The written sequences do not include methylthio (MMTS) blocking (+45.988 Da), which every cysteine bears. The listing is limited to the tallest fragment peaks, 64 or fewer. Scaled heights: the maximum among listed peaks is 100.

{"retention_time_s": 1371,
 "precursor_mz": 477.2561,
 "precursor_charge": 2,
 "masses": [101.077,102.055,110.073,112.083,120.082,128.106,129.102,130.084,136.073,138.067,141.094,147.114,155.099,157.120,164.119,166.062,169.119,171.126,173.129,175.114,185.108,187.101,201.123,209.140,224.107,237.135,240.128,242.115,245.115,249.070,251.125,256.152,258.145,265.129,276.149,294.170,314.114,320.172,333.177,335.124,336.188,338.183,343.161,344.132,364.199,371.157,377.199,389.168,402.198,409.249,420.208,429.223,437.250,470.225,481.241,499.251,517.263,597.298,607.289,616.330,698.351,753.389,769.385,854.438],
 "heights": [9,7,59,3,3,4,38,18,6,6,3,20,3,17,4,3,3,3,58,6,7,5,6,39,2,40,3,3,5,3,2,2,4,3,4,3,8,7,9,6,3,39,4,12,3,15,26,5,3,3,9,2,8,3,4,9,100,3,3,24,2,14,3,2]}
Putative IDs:
1. TVHVPSGEK, 0.99
Modifications: none; Molecular formula: C41H68N12O14; Calculated monoisotopic mass: 952.4978 Da; Mass error: -0.2 ppm; Share of listed intensity explained: 76%; Cleavages seen: 6 of 8; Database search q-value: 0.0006; Neutral mass: 952.498 Da
Assigned peaks: {"y1": 147.114, "y3": 333.177, "y4": 420.208, "y5": 517.263, "y6": 616.330, "y7": 753.389, "y7++": 377.199, "b2": 201.123, "b3": 338.183, "b4": 437.250, "y1-H2O": 129.102, "y1-NH3": 130.084, "y2-H2O": 258.145, "y4-H2O": 402.198, "y5-H2O": 499.251, "b3-H2O": 320.172, "a2": 173.129, "internal VH-CO": 209.140, "internal VH": 237.135, "internal PSG": 242.115, "internal PSGE": 371.157, "Imm-E": 102.055, "Imm-H": 110.073}

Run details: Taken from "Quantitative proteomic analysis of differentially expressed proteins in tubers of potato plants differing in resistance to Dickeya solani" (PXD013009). Material from Solanum tuberosum was analysed. Sample details: material: tuber tissue. Digestion enzyme: trypsin. Mass spectrometer used: Q Exactive.